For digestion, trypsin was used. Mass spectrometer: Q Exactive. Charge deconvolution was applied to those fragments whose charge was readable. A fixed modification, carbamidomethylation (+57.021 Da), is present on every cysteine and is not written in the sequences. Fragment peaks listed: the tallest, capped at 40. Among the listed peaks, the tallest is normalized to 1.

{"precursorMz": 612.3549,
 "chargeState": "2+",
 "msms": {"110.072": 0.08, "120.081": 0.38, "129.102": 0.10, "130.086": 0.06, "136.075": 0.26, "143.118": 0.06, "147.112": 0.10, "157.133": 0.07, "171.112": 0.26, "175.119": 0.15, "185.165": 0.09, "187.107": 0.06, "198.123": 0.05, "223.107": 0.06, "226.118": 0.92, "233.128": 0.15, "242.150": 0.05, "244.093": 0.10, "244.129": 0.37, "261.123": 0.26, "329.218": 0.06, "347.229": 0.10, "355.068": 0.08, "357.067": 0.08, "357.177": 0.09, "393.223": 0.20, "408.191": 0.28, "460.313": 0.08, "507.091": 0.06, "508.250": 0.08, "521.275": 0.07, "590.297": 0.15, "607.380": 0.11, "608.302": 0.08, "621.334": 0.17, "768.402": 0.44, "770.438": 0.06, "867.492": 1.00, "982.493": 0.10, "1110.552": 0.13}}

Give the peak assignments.
147.112 (y1 +K), 347.229 (y3 +SI), 460.313 (y4 +L), 607.380 (y5 +F), 770.438 (y6 +Y), 867.492 (y7 +P), 244.129 (b3 +GSV), 129.102 (y1-H2O), 130.086 (y1-NH3), 329.218 (y3-H2O), 226.118 (b3-H2O), 187.107 (SV internal), 233.128 (PY-CO internal), 261.123 (PY internal), 408.191 (PYF internal), 521.275 (IPYF internal), 608.302 (PYFLS internal), 120.081 (Imm-F), 136.075 (Imm-Y)

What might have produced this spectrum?
GSVIPYFLSIK (prob. 99%)

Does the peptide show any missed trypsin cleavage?
None.

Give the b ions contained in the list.
b3.

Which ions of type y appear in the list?
y1, y3, y4, y5, y6 and y7.

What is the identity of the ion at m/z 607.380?
The peak at m/z 607.380 is the ion y5, which here means the last 5 residues (FLSIK), charge 1+.